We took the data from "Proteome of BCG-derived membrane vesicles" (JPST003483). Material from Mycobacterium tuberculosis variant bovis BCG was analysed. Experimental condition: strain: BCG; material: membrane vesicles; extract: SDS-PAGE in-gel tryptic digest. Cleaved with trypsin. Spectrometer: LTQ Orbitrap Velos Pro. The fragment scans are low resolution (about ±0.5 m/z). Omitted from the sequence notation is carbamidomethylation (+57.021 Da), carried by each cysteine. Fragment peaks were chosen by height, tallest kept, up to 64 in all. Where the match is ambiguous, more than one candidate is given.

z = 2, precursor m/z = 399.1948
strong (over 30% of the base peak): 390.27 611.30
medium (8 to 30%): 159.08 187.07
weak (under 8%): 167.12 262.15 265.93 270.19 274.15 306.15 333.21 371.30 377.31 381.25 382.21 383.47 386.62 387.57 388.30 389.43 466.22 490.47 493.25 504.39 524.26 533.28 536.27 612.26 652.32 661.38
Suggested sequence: SVSFDSR
P(correct): 0.95
Next best: nothing close
Modified residues: none; Formula: C33H52N10O13; Precursor error: +4.4 ppm; Source protein: Glutamine synthetase (glnA1, P9WN39); Location: 141-147; Precursor neutral mass: 796.375 Da; Stretches of unproven order: S1-V2, S6-R7
Ions assigned: 262.15 y2, 377.31 y3, 524.26 y4, 611.30 y5, 306.15 y5++, 187.07 b2, 274.15 b3, 536.27 b5, 159.08 a2, 390.27 prec-H2O++, 612.26 y5 iso1